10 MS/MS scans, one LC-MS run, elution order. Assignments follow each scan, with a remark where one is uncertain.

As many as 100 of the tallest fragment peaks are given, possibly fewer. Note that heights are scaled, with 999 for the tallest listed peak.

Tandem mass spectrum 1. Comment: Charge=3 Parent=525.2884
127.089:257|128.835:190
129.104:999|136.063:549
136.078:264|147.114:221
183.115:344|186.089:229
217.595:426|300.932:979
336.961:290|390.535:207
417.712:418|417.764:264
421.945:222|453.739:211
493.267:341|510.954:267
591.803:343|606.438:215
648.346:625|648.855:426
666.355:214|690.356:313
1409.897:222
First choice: unknown

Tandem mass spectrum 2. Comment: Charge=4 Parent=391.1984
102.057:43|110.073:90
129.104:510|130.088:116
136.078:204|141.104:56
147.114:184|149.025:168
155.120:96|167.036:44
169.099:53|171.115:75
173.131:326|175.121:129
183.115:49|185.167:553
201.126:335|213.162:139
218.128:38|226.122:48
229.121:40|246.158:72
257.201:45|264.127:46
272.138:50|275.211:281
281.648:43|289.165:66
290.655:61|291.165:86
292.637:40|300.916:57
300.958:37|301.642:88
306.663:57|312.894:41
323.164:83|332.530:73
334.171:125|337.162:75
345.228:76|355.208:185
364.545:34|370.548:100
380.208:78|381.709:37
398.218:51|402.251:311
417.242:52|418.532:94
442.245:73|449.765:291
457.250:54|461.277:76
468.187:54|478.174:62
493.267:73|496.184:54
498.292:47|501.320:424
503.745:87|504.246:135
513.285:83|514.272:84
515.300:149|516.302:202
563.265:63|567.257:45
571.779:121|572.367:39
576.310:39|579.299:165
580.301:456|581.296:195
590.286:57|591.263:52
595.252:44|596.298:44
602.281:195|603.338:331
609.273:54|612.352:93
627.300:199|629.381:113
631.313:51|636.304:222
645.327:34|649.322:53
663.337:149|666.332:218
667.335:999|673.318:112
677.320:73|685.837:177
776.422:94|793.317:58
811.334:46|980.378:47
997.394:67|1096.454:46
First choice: not identified

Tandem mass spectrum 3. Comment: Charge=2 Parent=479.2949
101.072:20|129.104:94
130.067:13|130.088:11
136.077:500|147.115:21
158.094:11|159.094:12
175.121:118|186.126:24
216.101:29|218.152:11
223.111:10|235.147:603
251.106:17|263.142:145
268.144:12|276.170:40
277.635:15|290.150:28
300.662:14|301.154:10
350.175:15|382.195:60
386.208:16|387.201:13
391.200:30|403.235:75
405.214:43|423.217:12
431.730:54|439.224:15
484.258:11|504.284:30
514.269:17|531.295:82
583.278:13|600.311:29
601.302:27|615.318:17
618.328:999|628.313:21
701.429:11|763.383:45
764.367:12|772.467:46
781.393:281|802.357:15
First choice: GKAQLELAK, probability 0.50; anything else, probability 0.50
What each peak is: 147.115 y1, 218.152 y2, 701.429 y6, 772.467 y7, 186.126 b2, 129.104 y1-H2O, 130.088 y1-NH3, 101.072 imm Q

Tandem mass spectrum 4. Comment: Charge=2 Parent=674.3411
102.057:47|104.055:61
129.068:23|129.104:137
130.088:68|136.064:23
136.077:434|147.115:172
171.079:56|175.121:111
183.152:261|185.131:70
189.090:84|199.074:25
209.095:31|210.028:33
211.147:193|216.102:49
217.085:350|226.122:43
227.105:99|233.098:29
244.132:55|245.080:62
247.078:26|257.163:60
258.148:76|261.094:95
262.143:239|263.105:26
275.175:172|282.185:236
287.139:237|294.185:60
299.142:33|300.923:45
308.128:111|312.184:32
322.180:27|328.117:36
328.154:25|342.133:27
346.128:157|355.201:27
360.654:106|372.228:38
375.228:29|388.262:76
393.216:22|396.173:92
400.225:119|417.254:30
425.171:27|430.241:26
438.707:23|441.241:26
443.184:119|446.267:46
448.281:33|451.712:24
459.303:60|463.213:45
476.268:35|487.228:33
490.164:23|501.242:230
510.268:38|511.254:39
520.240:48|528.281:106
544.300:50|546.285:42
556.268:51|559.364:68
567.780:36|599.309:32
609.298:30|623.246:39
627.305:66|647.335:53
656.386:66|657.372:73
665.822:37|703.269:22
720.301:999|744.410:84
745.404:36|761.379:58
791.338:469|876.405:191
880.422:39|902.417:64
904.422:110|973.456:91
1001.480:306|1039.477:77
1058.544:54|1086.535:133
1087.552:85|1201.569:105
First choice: MEIDRQEAIDK, probability 0.85; anything else, probability 0.15
Chemical formula: C55H94N16O21S
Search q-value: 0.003
Source protein: Iron-sulfur cluster assembly protein SufB (C122C_1620, A0ABM9V7A9)
What each peak is: 147.115 y1, 262.143 y2, 375.228 y3, 446.267 y4, 430.241 y7++, 544.300 y9++, 261.094 b2, 902.417 b7, 451.712 b7++, 973.456 b8, 487.228 b8++, 1086.535 b9, 1201.569 b10, 129.104 y1-H2O, 130.088 y1-NH3, 244.132 y2-H2O, 627.305 b5-H2O, 233.098 a2, 1058.544 a9, 665.822 parent-NH3++, 102.057 imm E, 104.055 imm M

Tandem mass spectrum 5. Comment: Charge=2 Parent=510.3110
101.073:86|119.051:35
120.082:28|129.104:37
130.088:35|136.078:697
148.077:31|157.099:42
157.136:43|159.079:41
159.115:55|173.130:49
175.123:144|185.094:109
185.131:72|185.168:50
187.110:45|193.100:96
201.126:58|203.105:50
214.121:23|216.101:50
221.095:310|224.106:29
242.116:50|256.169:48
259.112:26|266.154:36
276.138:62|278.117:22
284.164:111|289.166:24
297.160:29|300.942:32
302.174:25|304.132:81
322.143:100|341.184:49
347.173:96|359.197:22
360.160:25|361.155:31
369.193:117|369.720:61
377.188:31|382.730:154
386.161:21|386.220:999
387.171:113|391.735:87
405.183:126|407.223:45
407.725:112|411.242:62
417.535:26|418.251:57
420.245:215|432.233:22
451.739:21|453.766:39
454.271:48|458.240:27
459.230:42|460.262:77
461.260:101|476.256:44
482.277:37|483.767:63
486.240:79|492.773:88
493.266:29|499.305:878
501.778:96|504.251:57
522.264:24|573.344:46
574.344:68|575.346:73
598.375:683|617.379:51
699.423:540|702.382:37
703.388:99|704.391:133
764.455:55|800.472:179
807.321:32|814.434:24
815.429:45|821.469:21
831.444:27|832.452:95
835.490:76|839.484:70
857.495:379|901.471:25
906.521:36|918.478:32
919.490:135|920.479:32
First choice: IAAFLSNRK, probability 0.40; anything else, probability 0.60
What each peak is: 617.379 y5, 764.455 y6, 382.730 y6++, 835.490 y7, 418.251 y7++, 906.521 y8, 453.766 y8++, 185.131 b2, 256.169 b3, 129.104 y1-H2O, 130.088 y1-NH3, 157.136 a2, 120.082 imm F
Apparently also in the isolation window: YGTTVIPNR, 2+, precursor 510.78. Ions: 175.123 y1, 221.095 b2, 289.166 y2, 322.143 b3, 386.220 y3, 499.305 y4, 522.264 b5, 598.375 y5, 699.423 y6, 800.472 y7, 857.495 y8

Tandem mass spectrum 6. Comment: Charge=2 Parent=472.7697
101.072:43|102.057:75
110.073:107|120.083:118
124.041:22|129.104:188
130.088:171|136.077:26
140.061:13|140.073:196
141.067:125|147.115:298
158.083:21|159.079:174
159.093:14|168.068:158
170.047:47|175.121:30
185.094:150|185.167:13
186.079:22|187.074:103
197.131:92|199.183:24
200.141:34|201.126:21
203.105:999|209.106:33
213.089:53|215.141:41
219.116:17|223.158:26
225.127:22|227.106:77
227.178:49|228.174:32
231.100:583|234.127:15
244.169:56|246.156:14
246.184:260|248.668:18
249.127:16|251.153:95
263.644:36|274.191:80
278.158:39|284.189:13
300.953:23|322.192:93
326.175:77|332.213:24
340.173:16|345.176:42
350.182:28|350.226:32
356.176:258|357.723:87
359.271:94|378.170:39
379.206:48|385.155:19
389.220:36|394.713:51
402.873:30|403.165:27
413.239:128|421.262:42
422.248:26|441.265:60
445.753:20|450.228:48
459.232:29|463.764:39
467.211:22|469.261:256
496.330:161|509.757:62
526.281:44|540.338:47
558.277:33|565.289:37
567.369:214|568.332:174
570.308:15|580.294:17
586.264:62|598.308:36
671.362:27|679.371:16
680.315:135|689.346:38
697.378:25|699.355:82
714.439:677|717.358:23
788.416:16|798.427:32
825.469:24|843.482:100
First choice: RVANEEVK, probability 0.80; anything else, probability 0.20
What each peak is: 147.115 y1, 246.184 y2, 689.346 y6, 345.176 y6++, 788.416 y7, 394.713 y7++, 441.265 b4, 570.308 b5, 699.355 b6, 350.182 b6++, 798.427 b7, 129.104 y1-H2O, 130.088 y1-NH3, 228.174 y2-H2O, 463.764 parent-H2O++, 102.057 imm E

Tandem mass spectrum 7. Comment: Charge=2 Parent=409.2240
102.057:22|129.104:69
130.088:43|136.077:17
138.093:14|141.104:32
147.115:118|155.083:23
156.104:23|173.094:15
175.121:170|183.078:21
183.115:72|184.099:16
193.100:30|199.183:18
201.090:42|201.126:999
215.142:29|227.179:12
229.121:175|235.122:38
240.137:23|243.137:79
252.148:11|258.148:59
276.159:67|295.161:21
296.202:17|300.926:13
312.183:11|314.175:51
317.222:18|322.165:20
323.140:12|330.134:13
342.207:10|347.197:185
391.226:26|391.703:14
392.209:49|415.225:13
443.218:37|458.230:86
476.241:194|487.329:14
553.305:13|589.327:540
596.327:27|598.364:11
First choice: DLLEAEK, probability 0.80; anything else, probability 0.20
What each peak is: 147.115 y1, 276.159 y2, 347.197 y3, 476.241 y4, 589.327 y5, 229.121 b2, 342.207 b3, 129.104 y1-H2O, 130.088 y1-NH3, 258.148 y2-H2O, 458.230 y4-H2O, 201.126 a2, 173.094 internal EA-CO, 183.078 internal EA-H2O, 199.183 internal LL-CO, 201.090 internal EA, 215.142 internal LE-CO, 227.179 internal LL, 243.137 internal LE, 314.175 internal LEA, 330.134 internal EAE, 443.218 internal LEAE, 102.057 imm E

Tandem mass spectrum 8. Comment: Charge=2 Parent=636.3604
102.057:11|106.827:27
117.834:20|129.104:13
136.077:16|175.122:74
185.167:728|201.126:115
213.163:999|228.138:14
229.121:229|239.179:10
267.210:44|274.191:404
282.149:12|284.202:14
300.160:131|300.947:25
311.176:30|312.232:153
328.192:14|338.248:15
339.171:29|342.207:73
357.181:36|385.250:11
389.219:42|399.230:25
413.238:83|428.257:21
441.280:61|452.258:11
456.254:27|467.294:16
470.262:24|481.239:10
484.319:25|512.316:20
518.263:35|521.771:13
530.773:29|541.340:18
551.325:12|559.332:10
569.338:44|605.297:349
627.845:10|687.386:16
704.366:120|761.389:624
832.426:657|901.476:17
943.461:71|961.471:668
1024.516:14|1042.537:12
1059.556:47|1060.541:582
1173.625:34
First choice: unidentified

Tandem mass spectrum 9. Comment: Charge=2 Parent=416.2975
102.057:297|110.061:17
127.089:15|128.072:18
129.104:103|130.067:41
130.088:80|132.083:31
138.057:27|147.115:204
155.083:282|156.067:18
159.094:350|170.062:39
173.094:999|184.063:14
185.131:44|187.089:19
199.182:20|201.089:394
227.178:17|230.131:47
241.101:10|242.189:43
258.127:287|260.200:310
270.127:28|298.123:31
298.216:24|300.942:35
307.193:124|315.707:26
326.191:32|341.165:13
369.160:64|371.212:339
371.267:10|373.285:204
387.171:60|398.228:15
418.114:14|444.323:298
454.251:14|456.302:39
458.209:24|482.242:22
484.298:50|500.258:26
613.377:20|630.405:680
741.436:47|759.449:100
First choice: unknown

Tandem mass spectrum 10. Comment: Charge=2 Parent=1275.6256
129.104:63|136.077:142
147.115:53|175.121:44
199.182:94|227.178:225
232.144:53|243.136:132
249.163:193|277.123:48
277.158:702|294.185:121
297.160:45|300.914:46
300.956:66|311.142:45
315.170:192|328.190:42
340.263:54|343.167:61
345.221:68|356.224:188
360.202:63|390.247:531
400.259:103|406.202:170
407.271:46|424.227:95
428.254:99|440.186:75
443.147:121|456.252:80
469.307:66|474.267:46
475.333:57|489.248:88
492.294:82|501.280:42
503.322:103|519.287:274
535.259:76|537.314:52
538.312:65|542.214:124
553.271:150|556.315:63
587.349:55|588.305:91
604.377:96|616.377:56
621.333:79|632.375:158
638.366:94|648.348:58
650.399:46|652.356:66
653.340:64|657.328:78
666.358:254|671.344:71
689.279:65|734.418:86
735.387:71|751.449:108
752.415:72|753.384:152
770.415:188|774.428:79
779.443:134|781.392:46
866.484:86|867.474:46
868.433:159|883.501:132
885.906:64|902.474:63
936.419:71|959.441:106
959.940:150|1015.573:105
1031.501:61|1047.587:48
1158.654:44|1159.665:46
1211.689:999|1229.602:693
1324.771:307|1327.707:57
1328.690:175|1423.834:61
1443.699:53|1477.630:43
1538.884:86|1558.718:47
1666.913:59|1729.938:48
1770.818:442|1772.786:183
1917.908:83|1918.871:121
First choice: YLLLEFPDDDVPTYSENMIFK selected as M+1, probability 0.90
Chemical formula: C119H173N23O37S
What each peak is: 147.115 y1, 294.185 y2, 407.271 y3, 538.312 y4, 652.356 y5, 781.392 y6, 868.433 y7, 1031.501 y8, 1229.602 y10, 1443.699 y12, 1558.718 y13, 1770.818 y15, 885.906 y15++, 959.441 y16++, 277.158 b2, 390.247 b3, 632.375 b5, 779.443 b6, 129.104 y1-H2O, 249.163 a2, 604.377 a5, 751.449 a6, 340.263 internal LLL, 356.224 internal LLE, 443.147 internal PDDD, 469.307 internal LLLE, 542.214 internal PDDDV, 136.077 imm Y, 959.940 y16++ iso1

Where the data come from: Experimental condition: material: bacterial cells; medium: meat simulation medium; time: exponential growth phase. The digest was prepared with trypsin. For these measurements the instrument was Q Exactive HF-X and fragmentation was done by HCD.